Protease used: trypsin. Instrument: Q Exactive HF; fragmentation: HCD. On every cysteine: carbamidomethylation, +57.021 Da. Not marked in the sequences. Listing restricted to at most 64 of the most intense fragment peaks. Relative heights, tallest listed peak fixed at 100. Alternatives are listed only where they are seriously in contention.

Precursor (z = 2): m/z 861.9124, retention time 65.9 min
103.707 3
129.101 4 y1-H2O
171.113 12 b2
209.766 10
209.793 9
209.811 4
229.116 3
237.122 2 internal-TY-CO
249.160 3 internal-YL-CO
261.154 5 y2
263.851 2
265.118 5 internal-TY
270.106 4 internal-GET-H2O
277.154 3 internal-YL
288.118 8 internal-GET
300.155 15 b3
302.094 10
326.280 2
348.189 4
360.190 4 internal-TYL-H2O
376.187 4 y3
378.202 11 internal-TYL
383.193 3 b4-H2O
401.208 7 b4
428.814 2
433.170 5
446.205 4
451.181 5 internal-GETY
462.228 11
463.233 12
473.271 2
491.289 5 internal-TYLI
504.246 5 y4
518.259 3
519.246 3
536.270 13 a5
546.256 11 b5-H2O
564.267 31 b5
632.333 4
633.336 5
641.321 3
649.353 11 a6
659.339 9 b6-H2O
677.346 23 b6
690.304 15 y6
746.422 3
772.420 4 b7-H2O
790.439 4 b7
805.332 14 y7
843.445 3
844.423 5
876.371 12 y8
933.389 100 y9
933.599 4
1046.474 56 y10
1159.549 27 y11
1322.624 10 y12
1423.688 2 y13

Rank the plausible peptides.
IGETYLIGADGEQDNK, 0.99

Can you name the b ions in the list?
b2, b3, b4, b5, b6 and b7.

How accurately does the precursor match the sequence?
-0.3 ppm, based on a calculated m/z of 861.9127.